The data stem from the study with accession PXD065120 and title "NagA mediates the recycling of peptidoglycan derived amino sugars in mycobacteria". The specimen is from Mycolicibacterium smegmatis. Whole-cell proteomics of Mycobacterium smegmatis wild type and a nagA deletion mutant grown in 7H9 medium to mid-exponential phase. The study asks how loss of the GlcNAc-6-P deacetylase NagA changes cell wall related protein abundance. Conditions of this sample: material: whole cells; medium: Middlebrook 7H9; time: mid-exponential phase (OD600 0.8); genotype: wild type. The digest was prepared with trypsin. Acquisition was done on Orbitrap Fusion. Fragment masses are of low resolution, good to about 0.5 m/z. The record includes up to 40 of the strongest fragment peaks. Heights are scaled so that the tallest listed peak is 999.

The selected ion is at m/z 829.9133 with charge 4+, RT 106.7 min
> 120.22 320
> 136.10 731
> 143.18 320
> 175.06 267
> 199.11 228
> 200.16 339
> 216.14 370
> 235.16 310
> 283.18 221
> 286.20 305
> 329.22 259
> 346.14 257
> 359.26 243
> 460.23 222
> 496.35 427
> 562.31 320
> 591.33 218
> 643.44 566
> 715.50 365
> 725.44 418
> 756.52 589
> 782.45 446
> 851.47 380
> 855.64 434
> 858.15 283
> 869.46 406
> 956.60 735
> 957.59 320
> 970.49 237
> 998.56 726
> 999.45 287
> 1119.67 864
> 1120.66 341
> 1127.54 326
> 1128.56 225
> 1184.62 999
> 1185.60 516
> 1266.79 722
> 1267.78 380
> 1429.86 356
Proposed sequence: ERIYYGSEEGIDFTNIYFYTVLFHALR (prob. 98%)
Modifications: none; Elemental formula: C157H222N36O44; Explained intensity: 83%; Bond coverage: 19 of 26; Protein's organism: Mycolicibacterium smegmatis; Observed mass: 3315.624 Da; Residues the ladder does not order: E1-R2, I11-I16, A25-L26
Peak identities:
> 120.22 320 = Imm-F
> 136.10 731 = Imm-Y
> 143.18 320 = ?
> 175.06 267 = y1
> 199.11 228 = ?
> 200.16 339 = b3++
> 216.14 370 = ?
> 235.16 310 = ?
> 283.18 221 = ?
> 286.20 305 = b2
> 329.22 259 = ?
> 346.14 257 = ?
> 359.26 243 = y3
> 460.23 222 = ?
> 496.35 427 = y4
> 562.31 320 = b4
> 591.33 218 = ?
> 643.44 566 = y5
> 715.50 365 = y11++
> 725.44 418 = b5
> 756.52 589 = y6
> 782.45 446 = b6
> 851.47 380 = b7-H2O
> 855.64 434 = y7
> 858.15 283 = ?
> 869.46 406 = b7
> 956.60 735 = y8
> 957.59 320 = y8 iso1
> 970.49 237 = a8
> 998.56 726 = b8
> 999.45 287 = b8 iso1
> 1119.67 864 = y9
> 1120.66 341 = y9 iso1
> 1127.54 326 = b9
> 1128.56 225 = b9 iso1
> 1184.62 999 = b10
> 1185.60 516 = b10 iso1
> 1266.79 722 = y10
> 1267.78 380 = y10 iso1
> 1429.86 356 = y11